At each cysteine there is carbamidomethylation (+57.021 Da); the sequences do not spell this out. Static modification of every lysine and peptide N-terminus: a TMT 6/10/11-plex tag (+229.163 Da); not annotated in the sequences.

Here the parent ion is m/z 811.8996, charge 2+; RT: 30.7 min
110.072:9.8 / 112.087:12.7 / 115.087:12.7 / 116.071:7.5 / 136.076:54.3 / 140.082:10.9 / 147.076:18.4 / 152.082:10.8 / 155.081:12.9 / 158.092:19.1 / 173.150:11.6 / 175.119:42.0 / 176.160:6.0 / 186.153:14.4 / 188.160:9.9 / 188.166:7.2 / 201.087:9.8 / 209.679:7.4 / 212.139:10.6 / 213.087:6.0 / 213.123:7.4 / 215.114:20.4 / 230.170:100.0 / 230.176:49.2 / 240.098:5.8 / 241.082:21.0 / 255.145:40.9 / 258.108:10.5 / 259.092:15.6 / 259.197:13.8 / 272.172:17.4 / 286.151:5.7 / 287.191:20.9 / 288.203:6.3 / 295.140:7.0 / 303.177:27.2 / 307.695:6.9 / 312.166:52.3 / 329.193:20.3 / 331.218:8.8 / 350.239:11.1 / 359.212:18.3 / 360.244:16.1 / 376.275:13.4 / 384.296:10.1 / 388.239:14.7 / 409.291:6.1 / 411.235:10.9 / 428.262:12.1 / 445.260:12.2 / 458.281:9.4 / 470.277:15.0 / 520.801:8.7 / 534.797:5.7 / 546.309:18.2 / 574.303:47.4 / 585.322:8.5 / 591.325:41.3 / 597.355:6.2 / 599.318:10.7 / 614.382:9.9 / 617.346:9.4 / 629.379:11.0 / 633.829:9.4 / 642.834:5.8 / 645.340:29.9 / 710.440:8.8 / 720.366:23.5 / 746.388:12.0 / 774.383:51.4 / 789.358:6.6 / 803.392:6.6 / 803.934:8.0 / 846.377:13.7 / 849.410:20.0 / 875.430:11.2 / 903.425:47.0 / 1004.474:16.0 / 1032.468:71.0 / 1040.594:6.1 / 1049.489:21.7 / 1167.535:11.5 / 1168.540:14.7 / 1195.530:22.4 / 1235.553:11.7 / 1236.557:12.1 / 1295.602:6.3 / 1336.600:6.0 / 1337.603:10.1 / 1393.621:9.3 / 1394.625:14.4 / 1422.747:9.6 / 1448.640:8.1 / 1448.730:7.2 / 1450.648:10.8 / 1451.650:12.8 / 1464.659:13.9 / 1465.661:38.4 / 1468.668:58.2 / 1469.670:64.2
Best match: GTGEAEEEYVGPR, probability 0.99
PTMs: only the fixed ones | Calculated mass: 1621.7787 Da | Precursor error: +3.7 ppm | Bonds covered: 12 of 12 | Observed mass: 1621.785 Da | Order not shown by the fragments: none
Ions assigned:
175.119	y1
272.172	y2
329.193	y3
428.262	y4
591.325	y5
720.366	y6
849.410	y7
1049.489	y9
1235.553	y11
1336.600	y12
287.191	b1
388.239	b2
445.260	b3
574.303	b4
645.340	b5
774.383	b6
903.425	b7
1032.468	b8
1195.530	b9
158.092	y1-NH3
255.145	y2-NH3
312.166	y3-NH3
411.235	y4-NH3
259.197	a1
360.244	a2
546.309	a4
617.346	a5
746.388	a6
875.430	a7
1004.474	a8
1167.535	a9
155.081	internal GP
201.087	internal EA
240.098	internal GEA-H2O
241.082	internal EE-H2O
258.108	internal GEA
259.092	internal EE
112.087	immonium R-NH3
136.076	immonium Y
230.170	whole tag
1168.540	a9 isotope
1236.557	y11 isotope

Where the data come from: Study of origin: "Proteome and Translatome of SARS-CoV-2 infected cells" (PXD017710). The sample analysed here came from Homo sapiens. Experimental condition: run type: fraction series; material: cells; fraction: 1. Cleaved with trypsin. Instrument and fragmentation method: Q Exactive HF, HCD.